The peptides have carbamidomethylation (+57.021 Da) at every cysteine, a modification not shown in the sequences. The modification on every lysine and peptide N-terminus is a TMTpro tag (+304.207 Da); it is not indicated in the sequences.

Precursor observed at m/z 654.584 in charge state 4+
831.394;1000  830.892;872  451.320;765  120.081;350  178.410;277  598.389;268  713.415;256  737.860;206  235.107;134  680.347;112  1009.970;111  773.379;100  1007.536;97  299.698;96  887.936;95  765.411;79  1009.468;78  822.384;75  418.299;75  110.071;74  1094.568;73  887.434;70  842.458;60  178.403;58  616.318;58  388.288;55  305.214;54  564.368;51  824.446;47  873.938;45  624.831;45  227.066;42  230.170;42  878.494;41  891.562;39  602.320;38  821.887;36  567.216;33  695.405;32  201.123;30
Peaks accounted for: 451.320 y1 | 598.389 y2 | 299.698 y2²⁺ | 713.415 y3 | 842.458 y4 | 418.299 b1 | 765.411 b3 | 878.494 b4 | 1007.536 b5 | 1094.568 b6 | 616.318 b7²⁺ | 680.347 b8²⁺ | 737.860 b9²⁺ | 773.379 b10²⁺ | 830.892 b11²⁺ | 887.434 b12²⁺ | 1009.468 b14²⁺ | 695.405 y3-H2O | 824.446 y4-H2O | 821.887 b11-H2O²⁺ | 822.384 b11-NH3²⁺ | 110.071 imm H | 120.081 imm F | 305.214 cleaved tag | 831.394 b11²⁺ iso1 | 887.936 b12²⁺ iso1 | 1009.970 b14²⁺ iso1
Ranking:
1. IEW[Dioxidation]LESHQDADIEDFK - 0.90
Mods: dioxidation on W3
Calculated monoisotopic mass: 2614.3048 Da
Backbone bonds with an ion: 14 of 15
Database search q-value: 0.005
Species: Homo sapiens
Order taken from the database: E2-W3

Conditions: Taxonomy: Homo sapiens. Experimental condition: strain: HCT116; material: cell lysate; extract: soluble fraction after 48-58 °C heat gradient; multiplexed treatments: water control, O-acetyl-ADP-ribose, ADP-ribose, nicotinamide, NAD, AMP (1 mM each). Enzyme used for proteolysis: trypsin. Instrument = Orbitrap Fusion Lumos; fragmentation = HCD.